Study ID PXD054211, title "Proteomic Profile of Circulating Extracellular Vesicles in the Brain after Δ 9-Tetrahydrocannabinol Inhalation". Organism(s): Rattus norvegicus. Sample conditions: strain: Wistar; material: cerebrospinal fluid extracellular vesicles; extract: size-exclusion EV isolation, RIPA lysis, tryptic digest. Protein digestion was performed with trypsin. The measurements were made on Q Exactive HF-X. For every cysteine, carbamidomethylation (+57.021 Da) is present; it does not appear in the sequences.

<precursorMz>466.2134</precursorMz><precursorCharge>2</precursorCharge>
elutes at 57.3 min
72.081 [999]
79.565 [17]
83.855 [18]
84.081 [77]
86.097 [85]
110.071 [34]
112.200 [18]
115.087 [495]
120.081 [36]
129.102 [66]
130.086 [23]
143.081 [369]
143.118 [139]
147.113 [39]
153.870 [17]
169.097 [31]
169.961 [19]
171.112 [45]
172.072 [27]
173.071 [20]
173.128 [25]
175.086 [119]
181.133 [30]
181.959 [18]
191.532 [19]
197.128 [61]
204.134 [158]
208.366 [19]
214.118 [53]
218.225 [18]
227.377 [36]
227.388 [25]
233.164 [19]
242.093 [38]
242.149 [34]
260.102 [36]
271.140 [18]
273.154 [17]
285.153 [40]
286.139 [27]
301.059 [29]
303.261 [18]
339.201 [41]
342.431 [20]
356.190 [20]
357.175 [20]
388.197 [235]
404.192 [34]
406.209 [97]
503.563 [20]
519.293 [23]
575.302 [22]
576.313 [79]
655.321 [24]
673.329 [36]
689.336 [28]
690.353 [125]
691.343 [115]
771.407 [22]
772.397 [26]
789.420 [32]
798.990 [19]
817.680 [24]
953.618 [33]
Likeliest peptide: (-17.03)-QEDGICVK (prob. 0.99)
Elemental formula: C38H62N10O15S; Precursor mass error: +0.6 ppm; Bond coverage: 5 of 7; Organism: Rattus norvegicus
Peak annotations:
imm(V) 72.081
imm(K-NH3) 84.081
imm(L/I) 86.097
y1-H2O 129.102
y1-NH3 130.086
y1 147.113
internal DGI 286.139
y3-H2O 388.197
y3 406.209
y4 519.293
y5 576.313
y6-H2O 673.329
y6 691.343